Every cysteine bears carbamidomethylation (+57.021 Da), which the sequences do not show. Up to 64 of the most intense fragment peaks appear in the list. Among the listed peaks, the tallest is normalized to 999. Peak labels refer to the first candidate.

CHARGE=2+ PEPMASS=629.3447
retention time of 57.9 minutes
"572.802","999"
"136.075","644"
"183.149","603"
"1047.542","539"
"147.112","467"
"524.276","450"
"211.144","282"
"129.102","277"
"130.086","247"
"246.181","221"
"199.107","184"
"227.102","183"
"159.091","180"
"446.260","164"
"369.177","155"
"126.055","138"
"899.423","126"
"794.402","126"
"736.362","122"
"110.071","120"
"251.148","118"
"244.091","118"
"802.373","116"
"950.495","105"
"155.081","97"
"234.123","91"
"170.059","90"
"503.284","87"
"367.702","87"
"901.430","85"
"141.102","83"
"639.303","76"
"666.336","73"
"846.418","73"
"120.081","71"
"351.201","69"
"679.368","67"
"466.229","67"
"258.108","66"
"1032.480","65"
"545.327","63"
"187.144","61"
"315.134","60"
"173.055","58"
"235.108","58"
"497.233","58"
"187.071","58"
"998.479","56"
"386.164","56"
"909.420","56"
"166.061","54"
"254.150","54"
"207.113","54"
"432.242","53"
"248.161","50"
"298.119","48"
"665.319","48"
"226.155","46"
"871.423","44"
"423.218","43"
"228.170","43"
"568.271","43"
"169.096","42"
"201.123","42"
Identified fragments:
  147.112 y1+
  246.181 y2+
  679.368 y6+
  794.402 y7+
  950.495 y9+
  1047.542 y10+
  524.276 y10++
  572.802 y11++
  211.144 b2+
  129.102 y1-H2O+
  130.086 y1-NH3+
  228.170 y2-H2O+
  183.149 a2+
  155.081 PG internal
  207.113 AY-CO internal
  235.108 AY internal
  244.091 DQ internal
  254.150 PGV internal
  351.201 PPGV internal
  369.177 PGVD internal
  386.164 DQAA internal
  466.229 PPGVD internal
  497.233 PGVDQ internal
  568.271 PGVDQA internal
  136.075 immonium Y
Proposed peptide: IPPGVDQAAYVK
Estimated probability: 0.99
Competing matches: none close
PTMs: none | Calculated mass: 1256.6765 Da | Intensity explained: 64% | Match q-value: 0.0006 | Measured neutral mass: 1256.675 Da

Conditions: Digestion protease: trypsin. Acquired on Q Exactive with HCD.